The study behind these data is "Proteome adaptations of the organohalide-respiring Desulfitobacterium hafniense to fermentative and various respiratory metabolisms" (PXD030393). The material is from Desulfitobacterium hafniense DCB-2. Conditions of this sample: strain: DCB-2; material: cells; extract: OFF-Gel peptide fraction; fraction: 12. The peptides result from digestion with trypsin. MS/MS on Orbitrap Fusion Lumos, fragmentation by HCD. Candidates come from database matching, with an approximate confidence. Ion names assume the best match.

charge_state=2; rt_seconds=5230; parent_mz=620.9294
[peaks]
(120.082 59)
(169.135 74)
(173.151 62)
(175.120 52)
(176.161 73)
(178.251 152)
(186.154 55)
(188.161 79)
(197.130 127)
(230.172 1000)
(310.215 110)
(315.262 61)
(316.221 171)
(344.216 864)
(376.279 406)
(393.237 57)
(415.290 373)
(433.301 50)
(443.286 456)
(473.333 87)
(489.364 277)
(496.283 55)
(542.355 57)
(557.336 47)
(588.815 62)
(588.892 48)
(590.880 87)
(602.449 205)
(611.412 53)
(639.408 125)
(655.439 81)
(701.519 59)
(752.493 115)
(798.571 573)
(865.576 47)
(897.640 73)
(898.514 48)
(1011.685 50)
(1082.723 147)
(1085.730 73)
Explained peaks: y1 (376.279), y2 (489.364), y3 (602.449), y4 (701.519), y5 (798.571), y6 (897.640), b1 (344.216), b2 (443.286), b4 (639.408), b5 (752.493), b6 (865.576), a1 (316.221), a2 (415.290), a4 (611.412), internal-VP-CO (169.135), internal-VP (197.130), internal-PVI (310.215), tag ion (230.172)
Suggested sequence: [TMT6plex]-NVPVIIK[TMT6plex] [99%]
Chemical formula: C53[13C]8H107N11[15N]2O13 | Intensity explained: 77% | Source protein: CO dehydrogenase/acetyl-CoA synthase delta subunit, TIM barrel (Dhaf_2796, B8FXA1) | Species: Desulfitobacterium hafniense | Measured neutral mass: 1239.844 Da | Peptide ends: one end was not made by the enzyme | Residues whose order the peaks leave open: none